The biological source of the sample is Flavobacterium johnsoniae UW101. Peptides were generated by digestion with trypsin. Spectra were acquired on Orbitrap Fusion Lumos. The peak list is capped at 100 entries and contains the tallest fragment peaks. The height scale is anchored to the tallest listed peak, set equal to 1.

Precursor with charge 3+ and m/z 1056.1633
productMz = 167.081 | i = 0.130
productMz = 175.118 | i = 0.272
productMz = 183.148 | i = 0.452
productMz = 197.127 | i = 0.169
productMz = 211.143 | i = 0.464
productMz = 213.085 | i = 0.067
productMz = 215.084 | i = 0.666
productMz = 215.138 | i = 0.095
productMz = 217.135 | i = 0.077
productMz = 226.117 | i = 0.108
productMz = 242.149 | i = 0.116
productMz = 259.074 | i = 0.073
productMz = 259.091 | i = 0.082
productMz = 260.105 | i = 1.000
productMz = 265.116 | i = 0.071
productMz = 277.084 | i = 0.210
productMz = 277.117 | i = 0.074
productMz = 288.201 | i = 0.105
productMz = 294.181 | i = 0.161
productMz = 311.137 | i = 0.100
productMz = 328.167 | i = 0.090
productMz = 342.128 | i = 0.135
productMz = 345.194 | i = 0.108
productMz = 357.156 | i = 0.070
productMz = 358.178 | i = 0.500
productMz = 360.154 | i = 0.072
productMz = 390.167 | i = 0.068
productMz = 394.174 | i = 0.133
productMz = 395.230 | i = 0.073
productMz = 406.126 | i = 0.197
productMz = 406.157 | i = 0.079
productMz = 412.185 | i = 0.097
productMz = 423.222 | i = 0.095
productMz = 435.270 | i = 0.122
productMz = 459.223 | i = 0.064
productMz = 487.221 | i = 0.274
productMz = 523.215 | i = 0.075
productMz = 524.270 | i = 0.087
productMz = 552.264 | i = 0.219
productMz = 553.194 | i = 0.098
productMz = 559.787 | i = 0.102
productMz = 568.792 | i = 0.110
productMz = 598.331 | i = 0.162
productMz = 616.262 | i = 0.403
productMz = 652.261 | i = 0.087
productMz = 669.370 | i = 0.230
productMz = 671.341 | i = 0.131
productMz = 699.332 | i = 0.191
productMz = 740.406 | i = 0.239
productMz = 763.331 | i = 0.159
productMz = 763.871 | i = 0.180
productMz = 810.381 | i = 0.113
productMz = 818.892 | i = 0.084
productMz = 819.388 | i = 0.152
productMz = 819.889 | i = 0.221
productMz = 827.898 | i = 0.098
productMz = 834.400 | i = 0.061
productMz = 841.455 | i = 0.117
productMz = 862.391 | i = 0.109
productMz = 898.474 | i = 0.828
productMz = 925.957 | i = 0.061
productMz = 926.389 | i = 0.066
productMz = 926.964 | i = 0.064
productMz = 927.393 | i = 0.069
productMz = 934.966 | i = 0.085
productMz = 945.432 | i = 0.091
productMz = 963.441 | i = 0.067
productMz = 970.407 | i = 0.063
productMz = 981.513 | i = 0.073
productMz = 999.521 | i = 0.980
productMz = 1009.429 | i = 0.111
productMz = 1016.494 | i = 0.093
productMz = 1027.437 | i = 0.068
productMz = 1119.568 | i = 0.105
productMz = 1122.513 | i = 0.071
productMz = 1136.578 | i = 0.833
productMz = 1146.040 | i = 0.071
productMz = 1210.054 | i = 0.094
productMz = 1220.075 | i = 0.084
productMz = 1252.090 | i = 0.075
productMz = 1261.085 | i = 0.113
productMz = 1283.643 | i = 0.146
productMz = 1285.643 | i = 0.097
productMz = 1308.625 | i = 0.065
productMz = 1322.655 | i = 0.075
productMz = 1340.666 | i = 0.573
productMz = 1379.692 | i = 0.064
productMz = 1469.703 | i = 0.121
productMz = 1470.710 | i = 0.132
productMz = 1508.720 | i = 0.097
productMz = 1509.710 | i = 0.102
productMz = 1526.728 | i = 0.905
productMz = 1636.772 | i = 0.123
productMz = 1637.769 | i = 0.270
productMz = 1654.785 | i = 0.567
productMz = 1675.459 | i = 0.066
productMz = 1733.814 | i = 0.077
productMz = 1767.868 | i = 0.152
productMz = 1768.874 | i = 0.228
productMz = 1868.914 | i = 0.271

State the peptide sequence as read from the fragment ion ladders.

For precursor m/z 1056.1633 and charge 3+: neutral mass 3165.468 Da.

Reading the y ions from the C-terminus, with water plus a proton (19.018) as the start:
y1 175.118: +156.100 = R
y2 288.201: +113.083 = L/I
y3 435.270: +147.069 = F
y4 598.331: +163.061 = Y
y5 669.370: +71.039 = A
y6 740.406: +71.036 = A
y7 841.455: +101.049 = T
y8 898.474: +57.019 = G
y9 999.521: +101.047 = T
y10 1136.578: +137.057 = H
y11 1283.643: +147.065 = F
y12 1340.666: +57.023 = G
y13 1469.703: +129.037 = E
y14 1526.728: +57.025 = G
y15 1654.785: +128.057 = Q
y16 1767.868: +113.083 = L/I
y17 1868.914: +101.046 = T
Delta (MH+ - last y): 1297.56 = a gap of unknown composition

From these steps alone: <gap 1297.56>TLQGEGFHTGTAAYFLR. Mass does not tell L from I, so L stands for either.

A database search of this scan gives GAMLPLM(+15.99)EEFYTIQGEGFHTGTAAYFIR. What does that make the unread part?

1297.56 Da is GAMLPLM(+15.99)EEFY, whose residues add up to 1297.572.
Its calculated mass is 3165.494 Da, and the precursor gives 3165.468.

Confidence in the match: firm, 98%
Ion assignments:
175.118	y1
183.148	int(LP-CO)
197.127	int(TI-H2O)
211.143	int(LP)
215.138	int(TI)
242.149	int(IQ)
259.074	int(M(+15.99)E-H2O)
259.091	int(EE)
260.105	b3
265.116	int(YT)
277.084	int(M(+15.99)E)
277.117	int(EF)
288.201	y2
311.137	int(FY)
358.178	int(PLM(+15.99))
390.167	int(LM(+15.99)E)
394.174	int(FYT-H2O)
406.126	int(M(+15.99)EE)
406.157	int(EEF)
412.185	int(FYT)
435.270	y3
487.221	int(PLM(+15.99)E)
553.194	int(M(+15.99)EEF)
559.787	y10-H2O 2+
568.792	y10 2+
598.331	y4
616.262	int(PLM(+15.99)EE)
669.370	y5
740.406	y6
763.331	int(PLM(+15.99)EEF)
763.871	y14 2+
818.892	y15-H2O 2+
819.388	y15-NH3 2+
819.889	y15-NH3 2+ M+1
827.898	y15 2+
841.455	y7
898.474	y8
925.957	y17-H2O 2+
934.966	y17 2+
981.513	y9-H2O
999.521	y9
1016.494	y18 2+
1136.578	y10
1146.040	y20-NH3 2+
1210.054	y21-H2O 2+
1283.643	y11
1322.655	y12-H2O
1340.666	y12
1469.703	y13
1470.710	y13 M+1
1508.720	y14-H2O
1509.710	y14-NH3
1526.728	y14
1636.772	y15-H2O
1637.769	y15-NH3
1654.785	y15
1767.868	y16
1768.874	y16 M+1
1868.914	y17